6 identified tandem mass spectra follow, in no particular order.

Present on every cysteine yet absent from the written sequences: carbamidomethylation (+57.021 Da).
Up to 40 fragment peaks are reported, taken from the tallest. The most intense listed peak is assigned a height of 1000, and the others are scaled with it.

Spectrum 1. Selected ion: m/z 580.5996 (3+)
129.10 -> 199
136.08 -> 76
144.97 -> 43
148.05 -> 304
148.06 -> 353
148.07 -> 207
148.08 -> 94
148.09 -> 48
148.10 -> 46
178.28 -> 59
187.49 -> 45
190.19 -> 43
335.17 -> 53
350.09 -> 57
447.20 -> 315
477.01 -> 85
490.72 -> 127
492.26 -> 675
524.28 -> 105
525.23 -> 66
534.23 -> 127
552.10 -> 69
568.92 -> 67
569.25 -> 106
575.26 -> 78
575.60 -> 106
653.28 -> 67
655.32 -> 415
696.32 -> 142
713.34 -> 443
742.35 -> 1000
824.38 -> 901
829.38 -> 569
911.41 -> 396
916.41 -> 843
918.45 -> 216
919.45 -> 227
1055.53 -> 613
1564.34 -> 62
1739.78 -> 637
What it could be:
* GRHGSGSGQSSSYGPYR	90%
Modifications: none
Taxon: Homo sapiens
Precursor neutral mass: 1738.777 Da
Annotation:
| m/z | ion |
|---|---|
| 742.35 | y6 |
| 824.38 | b9 |
| 916.41 | y8 |
| 492.26 | y4 |
| 1739.78 | parent |
| 829.38 | y7 |
| 655.32 | y5 |
| 911.41 | b10 |
| 447.20 | b10-H2O++ |
| 696.32 | b8 |
| 490.72 | b11-H2O++ |
| 534.23 | b12-H2O++ |
| 136.08 | imm. Y |
| 653.28 | b14++ |

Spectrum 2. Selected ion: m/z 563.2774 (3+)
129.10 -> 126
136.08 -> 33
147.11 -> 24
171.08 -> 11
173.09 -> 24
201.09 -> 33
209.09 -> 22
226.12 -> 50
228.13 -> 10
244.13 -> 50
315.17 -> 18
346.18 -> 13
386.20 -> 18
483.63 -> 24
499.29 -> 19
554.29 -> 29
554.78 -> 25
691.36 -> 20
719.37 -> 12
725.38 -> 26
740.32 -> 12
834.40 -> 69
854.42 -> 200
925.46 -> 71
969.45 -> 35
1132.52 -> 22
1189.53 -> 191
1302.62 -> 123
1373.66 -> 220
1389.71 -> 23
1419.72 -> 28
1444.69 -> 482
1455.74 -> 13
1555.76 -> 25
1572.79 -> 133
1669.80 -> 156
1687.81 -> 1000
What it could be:
* DKAALGYDYKGETEK	99%
Modifications: none
Taxon: Mus musculus
Precursor neutral mass: 1686.810 Da
Annotation:
| m/z | ion |
|---|---|
| 1687.81 | parent |
| 1444.69 | y13 |
| 1373.66 | y12 |
| 854.42 | y7 |
| 1189.53 | y10 |
| 1572.79 | y14 |
| 129.10 | y1-H2O |
| 1302.62 | y11 |
| 834.40 | b8 |
| 226.12 | b2-H2O |
| 244.13 | b2 |
| 969.45 | y8 |
| 136.08 | imm. Y |
| 1555.76 | y14-NH3 |
| 147.11 | y1 |
| 1132.52 | y9 |
| 691.36 | y6 |
| 499.29 | b5 |
| 386.20 | b4 |
| 315.17 | b3 |
| 346.18 | y6++ |
| 719.37 | b7 |

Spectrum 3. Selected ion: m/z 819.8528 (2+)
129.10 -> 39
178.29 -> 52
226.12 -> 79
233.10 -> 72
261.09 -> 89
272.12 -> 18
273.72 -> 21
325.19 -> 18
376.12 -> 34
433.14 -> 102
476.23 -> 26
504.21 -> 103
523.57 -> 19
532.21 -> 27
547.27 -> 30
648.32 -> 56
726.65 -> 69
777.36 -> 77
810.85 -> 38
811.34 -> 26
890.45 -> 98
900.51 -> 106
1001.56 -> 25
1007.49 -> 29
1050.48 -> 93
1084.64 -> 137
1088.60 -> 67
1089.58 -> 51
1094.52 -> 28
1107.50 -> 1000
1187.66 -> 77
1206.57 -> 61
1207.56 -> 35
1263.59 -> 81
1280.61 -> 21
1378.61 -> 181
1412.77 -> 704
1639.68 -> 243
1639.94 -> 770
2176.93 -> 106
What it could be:
* MEDGVGCLETAEEAK	99%
Modifications: only the fixed ones
Taxon: Mus musculus
Precursor neutral mass: 1637.691 Da
Annotation:
| m/z | ion |
|---|---|
| 1107.50 | y10 |
| 1378.61 | y13 |
| 504.21 | a5 |
| 433.14 | b4 |
| 890.45 | y8 |
| 1050.48 | y9 |
| 261.09 | b2 |
| 1263.59 | y12 |
| 777.36 | y7 |
| 233.10 | a2 |
| 1206.57 | y11 |
| 648.32 | y6 |
| 129.10 | y1-H2O |
| 810.85 | parent-H2O++ |
| 376.12 | b3 |
| 547.27 | y5 |
| 532.21 | b5 |
| 476.23 | y4 |
| 811.34 | parent-NH3++ |
| 272.12 | int DGV |

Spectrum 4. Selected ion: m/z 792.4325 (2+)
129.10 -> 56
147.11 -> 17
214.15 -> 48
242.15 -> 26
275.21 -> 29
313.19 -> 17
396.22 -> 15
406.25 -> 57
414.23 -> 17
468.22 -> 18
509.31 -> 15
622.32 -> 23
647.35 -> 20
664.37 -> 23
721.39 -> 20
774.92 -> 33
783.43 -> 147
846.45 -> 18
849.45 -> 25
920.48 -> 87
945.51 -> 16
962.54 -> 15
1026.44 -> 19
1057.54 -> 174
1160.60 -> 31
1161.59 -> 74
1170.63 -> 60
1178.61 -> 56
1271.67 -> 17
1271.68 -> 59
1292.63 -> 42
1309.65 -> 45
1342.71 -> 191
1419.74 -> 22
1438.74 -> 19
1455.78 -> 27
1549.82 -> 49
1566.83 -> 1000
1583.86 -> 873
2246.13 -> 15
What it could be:
* QIATLHAQVTDMKK	99%
Modifications: none
Taxon: Mus musculus
Precursor neutral mass: 1582.850 Da
Annotation:
| m/z | ion |
|---|---|
| 1583.86 | parent |
| 1342.71 | y12 |
| 1057.54 | y9 |
| 783.43 | parent-H2O++ |
| 920.48 | y8 |
| 1161.59 | b11-NH3 |
| 1170.63 | y10 |
| 1271.68 | y11 |
| 406.25 | y3 |
| 129.10 | y1-H2O |
| 1178.61 | b11 |
| 214.15 | a2 |
| 1309.65 | b12 |
| 1292.63 | b12-NH3 |
| 1160.60 | b11-H2O |
| 275.21 | y2 |
| 1455.78 | y13 |
| 242.15 | b2 |
| 849.45 | y7 |
| 622.32 | y5 |
| 664.37 | b6 |
| 1419.74 | b13-H2O |
| 721.39 | y6 |
| 647.35 | b6-NH3 |
| 846.45 | b8-NH3 |
| 147.11 | y1 |
| 414.23 | b4 |
| 313.19 | b3 |
| 945.51 | b9-NH3 |
| 396.22 | b4-H2O |
| 509.31 | b5-H2O |
| 962.54 | b9 |

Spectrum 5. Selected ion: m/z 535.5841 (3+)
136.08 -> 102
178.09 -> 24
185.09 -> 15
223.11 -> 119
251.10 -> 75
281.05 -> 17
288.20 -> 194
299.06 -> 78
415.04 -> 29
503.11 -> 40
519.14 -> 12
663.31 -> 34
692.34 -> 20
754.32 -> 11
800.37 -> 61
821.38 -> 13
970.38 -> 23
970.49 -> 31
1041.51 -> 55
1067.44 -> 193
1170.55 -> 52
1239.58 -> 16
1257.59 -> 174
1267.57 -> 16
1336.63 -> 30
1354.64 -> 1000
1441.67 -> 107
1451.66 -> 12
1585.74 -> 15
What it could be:
* YSPSEAGLHEMDIR	99%
Modifications: none
Taxon: Mus musculus
Precursor neutral mass: 1603.730 Da
Annotation:
| m/z | ion |
|---|---|
| 1354.64 | y12 |
| 288.20 | y2 |
| 1257.59 | y11 |
| 223.11 | a2 |
| 1441.67 | y13 |
| 136.08 | imm. Y |
| 251.10 | b2 |
| 800.37 | y6 |
| 1041.51 | y9 |
| 1170.55 | y10 |
| 663.31 | y5 |
| 970.49 | y8 |
| 1336.63 | y12-H2O |
| 1239.58 | y11-H2O |
| 185.09 | int SP |

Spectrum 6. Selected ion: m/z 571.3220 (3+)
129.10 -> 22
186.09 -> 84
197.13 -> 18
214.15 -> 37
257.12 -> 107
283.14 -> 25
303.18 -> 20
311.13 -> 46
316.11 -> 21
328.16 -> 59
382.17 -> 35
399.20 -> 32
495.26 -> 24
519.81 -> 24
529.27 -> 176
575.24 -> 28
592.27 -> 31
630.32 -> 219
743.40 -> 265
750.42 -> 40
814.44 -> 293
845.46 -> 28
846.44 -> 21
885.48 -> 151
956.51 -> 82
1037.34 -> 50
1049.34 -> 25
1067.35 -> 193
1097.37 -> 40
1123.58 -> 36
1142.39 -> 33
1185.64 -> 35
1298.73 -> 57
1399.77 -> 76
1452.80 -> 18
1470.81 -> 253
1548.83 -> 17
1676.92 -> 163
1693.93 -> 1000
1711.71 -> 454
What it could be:
* QIATLHAQVTDMKKK	90%
Modifications: none
Taxon: Mus musculus
Precursor neutral mass: 1710.944 Da
Annotation:
| m/z | ion |
|---|---|
| 1470.81 | y13 |
| 1399.77 | y12 |
| 1298.73 | y11 |
| 750.42 | y6 |
| 214.15 | a2 |
| 1185.64 | y10 |
| 845.46 | b8-H2O |
| 129.10 | y1-H2O |
| 846.44 | b8-NH3 |
| 1452.80 | y13-H2O |

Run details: In terms of species, the sample is from Mus musculus. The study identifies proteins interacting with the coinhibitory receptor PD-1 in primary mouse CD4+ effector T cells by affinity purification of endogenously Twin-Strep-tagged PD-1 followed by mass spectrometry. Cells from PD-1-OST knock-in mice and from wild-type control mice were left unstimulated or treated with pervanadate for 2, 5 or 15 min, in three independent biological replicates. The proteins underwent trypsin digestion. The peptides were measured on Orbitrap Fusion Lumos. The software merged each recognised isotope cluster into one peak at charge 1.